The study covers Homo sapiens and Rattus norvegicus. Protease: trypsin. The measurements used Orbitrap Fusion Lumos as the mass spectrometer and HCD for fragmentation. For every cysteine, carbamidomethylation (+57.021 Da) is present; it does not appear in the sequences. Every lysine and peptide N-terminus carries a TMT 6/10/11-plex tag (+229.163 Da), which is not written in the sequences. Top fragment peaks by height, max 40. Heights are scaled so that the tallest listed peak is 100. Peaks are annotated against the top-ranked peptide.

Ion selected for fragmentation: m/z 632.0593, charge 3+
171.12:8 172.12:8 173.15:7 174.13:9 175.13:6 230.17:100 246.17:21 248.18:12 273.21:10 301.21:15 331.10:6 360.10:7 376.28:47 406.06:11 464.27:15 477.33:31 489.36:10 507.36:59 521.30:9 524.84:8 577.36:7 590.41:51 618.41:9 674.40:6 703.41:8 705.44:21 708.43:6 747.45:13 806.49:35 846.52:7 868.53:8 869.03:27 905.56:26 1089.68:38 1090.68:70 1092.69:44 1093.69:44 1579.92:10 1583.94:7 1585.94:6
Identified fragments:
376.28 y1
489.36 y2
618.41 y3
747.45 y4
846.52 y5
301.21 b1
464.27 b2
577.36 b3
524.84 b5++
703.41 b8++
273.21 a1
230.17 cleaved tag
Possible sequences:
1. AYINKVEELK (confident)
Modified residues: only the fixed ones
Theoretical neutral mass: 1893.1544 Da
Precursor mass error: +0.9 ppm
Explained intensity: 30%
Precursor neutral mass: 1893.156 Da
Order not shown by the fragments: N4-K5